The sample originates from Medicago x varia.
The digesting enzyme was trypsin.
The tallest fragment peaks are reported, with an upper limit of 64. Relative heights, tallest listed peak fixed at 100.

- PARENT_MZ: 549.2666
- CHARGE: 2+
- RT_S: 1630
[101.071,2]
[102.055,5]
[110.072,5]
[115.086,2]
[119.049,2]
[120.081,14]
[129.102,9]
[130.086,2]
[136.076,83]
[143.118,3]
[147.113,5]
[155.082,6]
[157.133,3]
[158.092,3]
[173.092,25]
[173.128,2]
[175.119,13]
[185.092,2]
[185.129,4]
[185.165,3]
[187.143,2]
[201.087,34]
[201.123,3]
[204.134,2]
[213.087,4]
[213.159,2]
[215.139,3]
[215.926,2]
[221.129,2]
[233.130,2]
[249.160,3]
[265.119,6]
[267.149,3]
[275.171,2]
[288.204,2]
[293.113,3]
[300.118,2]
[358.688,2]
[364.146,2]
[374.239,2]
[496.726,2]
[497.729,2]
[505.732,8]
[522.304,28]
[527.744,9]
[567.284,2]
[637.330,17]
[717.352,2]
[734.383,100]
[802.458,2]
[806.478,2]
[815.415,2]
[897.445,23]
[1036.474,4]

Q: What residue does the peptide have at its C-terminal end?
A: Arginine, R.

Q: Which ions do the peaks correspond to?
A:
ion	m/z
imm(E)	102.055
imm(F)	120.081
imm(Y)	136.076
y1-NH3	158.092
a2	173.092
y1	175.119
internal-PD-CO	185.092
b2	201.087
internal-PD	213.087
internal-EY-CO	265.119
y2	288.204
internal-EY	293.113
internal-PDS	300.118
y6-H2O²⁺	358.688
b3	364.146
y4	522.304
y5	637.330
y6-NH3	717.352
y6	734.383
y7	897.445

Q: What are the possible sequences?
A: AEYPDSFIR, probability 99%

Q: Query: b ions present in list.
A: b2 and b3.